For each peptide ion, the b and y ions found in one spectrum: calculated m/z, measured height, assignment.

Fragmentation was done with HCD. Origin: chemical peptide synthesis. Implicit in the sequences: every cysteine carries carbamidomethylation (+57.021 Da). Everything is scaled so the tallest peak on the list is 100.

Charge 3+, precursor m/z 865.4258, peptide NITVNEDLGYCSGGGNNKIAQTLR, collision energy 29
175.119  20.6 [y1] / 228.134  72.6 [b2] / 288.203  5.4 [y2] / 329.182  32.3 [b3] / 389.251  10.6 [y3] / 517.309  12.2 [y4] / 588.346  43.1 [y5] / 614.841  6.2 [y12++] / 658.357  16.5 [y13++] / 671.336  3.8 [b6]
701.430  18.7 [y6] / 738.373  33.2 [y14++] / 819.904  19.4 [y15++] / 829.525  4.0 [y7] / 848.415  91.0 [y16++] / 904.957  51.1 [y17++] / 962.471  48.6 [y18++] / 1026.992  32.3 [y19++] / 1084.013  100.0 [y20++] / 1133.548  32.2 [y21++]
1171.654  6.8 [y11] / 1184.072  84.8 [y22++] / 1228.676  12.7 [y12] / 1315.708  16.4 [y13] / 1475.738  18.2 [y14] / 1695.823  9.3 [y16]

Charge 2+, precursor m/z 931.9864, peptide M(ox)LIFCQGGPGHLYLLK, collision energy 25
147.113  14.2 [y1] / 260.197  22.6 [y2] / 261.127  48.7 [b2] / 373.281  27.5 [y3] / 374.211  100.0 [b3] / 521.279  15.4 [b4] / 536.344  26.7 [y4] / 649.428  17.0 [y5] / 664.318  3.7 [b12++] / 671.850  7.5 [y12++]
681.310  8.3 [b5] / 745.385  44.1 [y13++] / 786.487  6.2 [y6] / 801.927  44.1 [y14++] / 809.368  9.7 [b6] / 858.469  7.8 [y15++] / 858.934  14.6 [b15++] / 866.390  7.4 [b7] / 923.411  12.3 [b8] / 940.561  27.6 [y8]
997.583  21.2 [y9] / 1054.604  57.6 [y10] / 1182.663  22.1 [y11] / 1214.545  6.8 [b11] / 1327.629  14.0 [b12] / 1342.694  54.5 [y12] / 1489.762  82.1 [y13] / 1602.846  12.1 [y14] / 1603.776  14.8 [b14] / 1716.860  7.7 [b15]

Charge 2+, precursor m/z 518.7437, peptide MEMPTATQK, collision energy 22
147.113  2.0 [y1] / 261.090  100.0 [b2] / 275.171  0.7 [y2] / 323.182  6.0 [y6++] / 376.219  2.1 [y3] / 388.702  29.6 [y7++] / 392.131  27.0 [b3] / 447.256  1.4 [y4] / 453.223  16.7 [y8++] / 489.184  0.7 [b4]
548.304  3.1 [y5] / 590.231  0.4 [b5] / 645.357  95.9 [y6] / 661.268  0.7 [b6] / 776.397  60.9 [y7] / 890.375  0.9 [b8] / 905.440  14.3 [y8]

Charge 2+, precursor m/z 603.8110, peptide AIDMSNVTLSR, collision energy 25
175.119  4.1 [y1] / 185.128  34.5 [b2] / 262.151  8.7 [y2] / 300.155  38.9 [b3] / 375.235  8.2 [y3] / 388.717  0.4 [y7++] / 431.196  3.5 [b4] / 454.237  1.3 [y8++] / 476.283  30.2 [y4] / 511.750  3.8 [y9++]
518.228  4.2 [b5] / 568.292  3.3 [y10++] / 575.351  11.0 [y5] / 632.271  1.6 [b6] / 689.394  19.8 [y6] / 731.339  5.2 [b7] / 776.426  51.3 [y7] / 832.387  1.6 [b8] / 907.467  25.1 [y8] / 945.471  0.5 [b9]
1022.494  100.0 [y9] / 1032.503  0.9 [b10] / 1135.578  0.5 [y10]